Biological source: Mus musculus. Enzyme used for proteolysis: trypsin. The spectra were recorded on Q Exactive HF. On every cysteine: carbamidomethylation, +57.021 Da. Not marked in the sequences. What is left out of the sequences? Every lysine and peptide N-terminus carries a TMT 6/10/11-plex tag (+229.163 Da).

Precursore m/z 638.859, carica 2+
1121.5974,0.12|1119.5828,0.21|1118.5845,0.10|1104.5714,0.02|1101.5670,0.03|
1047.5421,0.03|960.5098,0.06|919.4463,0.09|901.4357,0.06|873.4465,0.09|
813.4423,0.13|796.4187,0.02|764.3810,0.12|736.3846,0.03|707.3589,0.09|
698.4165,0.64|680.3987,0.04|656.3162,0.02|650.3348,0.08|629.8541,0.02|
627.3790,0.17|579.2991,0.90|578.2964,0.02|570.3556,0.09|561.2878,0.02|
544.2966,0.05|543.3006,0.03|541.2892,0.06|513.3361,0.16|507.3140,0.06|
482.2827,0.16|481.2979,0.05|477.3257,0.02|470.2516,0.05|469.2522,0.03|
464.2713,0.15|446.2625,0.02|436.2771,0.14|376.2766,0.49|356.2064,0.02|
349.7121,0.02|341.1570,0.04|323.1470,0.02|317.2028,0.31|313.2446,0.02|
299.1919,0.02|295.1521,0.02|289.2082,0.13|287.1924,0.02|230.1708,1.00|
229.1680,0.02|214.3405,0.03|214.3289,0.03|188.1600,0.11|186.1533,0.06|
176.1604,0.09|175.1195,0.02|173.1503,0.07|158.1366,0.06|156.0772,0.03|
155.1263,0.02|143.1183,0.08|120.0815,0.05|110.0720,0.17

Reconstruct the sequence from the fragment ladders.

With m/z 638.859 and charge 2+, the precursor has a neutral mass of 1275.703 Da.

The y-ion series, read from the C-terminus, with a start of 19.018 (water plus a proton):
y1 376.2766: +357.2588 = K(+229.16)
y2 513.3361: +137.0595 = H
y3 570.3556: +57.0195 = G
y4 627.3790: +57.0234 = G
y5 698.4165: +71.0375 = A
y6 813.4423: +115.0258 = a gap consistent with D
y7 960.5098: +147.0675 = F
Remaining mass between the last y ion and MH+: 316.20 = S with the terminal +229.16

Starting from a proton (1.007), the b series reads from the N-terminus:
b1 317.2028: +316.1955 = S with the terminal +229.16
b2 464.2713: +147.0685 = F
b3 579.2991: +115.0278 = a gap consistent with D
b4 650.3348: +71.0357 = A
b5 707.3589: +57.0241 = G
b6 764.3810: +57.0221 = G
b7 901.4357: +137.0547 = H
Whole peptide (MH+, less water) minus the last b ion: 357.26 = K(+229.16)

From these steps alone: SF{115.0278}AGGHK.

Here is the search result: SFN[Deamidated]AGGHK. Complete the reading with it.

N[Deamidated] accounts for the 115.0278 gap (calc. 115.027).
Peptide mass: 1275.698 Da (calculated).

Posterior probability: 0.99
Annotated peaks:
| m/z | ion |
|---|---|
| 376.2766 | y1 |
| 513.3361 | y2 |
| 570.3556 | y3 |
| 627.3790 | y4 |
| 698.4165 | y5 |
| 349.7121 | y5²⁺ |
| 813.4423 | y6 |
| 960.5098 | y7 |
| 317.2028 | b1 |
| 464.2713 | b2 |
| 579.2991 | b3 |
| 650.3348 | b4 |
| 707.3589 | b5 |
| 764.3810 | b6 |
| 901.4357 | b7 |
| 796.4187 | y6-NH3 |
| 446.2625 | b2-H2O |
| 561.2878 | b3-H2O |
| 289.2082 | a1 |
| 436.2771 | a2 |
| 736.3846 | a6 |
| 873.4465 | a7 |
| 629.8541 | precursor-H2O²⁺ |
| 323.1470 | internal AGGH |
| 110.0720 | Imm-H |
| 120.0815 | Imm-F |
| 230.1708 | intact tag |